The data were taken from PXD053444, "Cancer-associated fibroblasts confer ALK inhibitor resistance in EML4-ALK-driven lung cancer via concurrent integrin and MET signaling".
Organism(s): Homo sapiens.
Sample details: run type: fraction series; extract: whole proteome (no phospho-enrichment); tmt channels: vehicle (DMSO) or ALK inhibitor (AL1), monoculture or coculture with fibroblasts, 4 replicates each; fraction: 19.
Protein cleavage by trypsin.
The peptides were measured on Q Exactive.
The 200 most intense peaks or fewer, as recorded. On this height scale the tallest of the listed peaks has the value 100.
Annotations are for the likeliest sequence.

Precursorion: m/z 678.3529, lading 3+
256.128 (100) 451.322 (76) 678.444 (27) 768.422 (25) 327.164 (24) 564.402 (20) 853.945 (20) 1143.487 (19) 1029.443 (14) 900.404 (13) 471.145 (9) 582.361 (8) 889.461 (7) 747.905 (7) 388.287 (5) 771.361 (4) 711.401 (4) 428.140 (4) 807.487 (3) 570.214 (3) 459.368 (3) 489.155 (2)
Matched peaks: 451.322 y1, 564.402 y2, 807.487 y4, 747.905 y10²⁺, 853.945 y12²⁺, 889.461 y13²⁺, 256.128 b3, 327.164 b4
Peptide call: (ac)-AAAAPDSRVSEEENLK(tmtpro) [high, 90%]
Error: -1.4 ppm; Share of listed intensity explained: 65%; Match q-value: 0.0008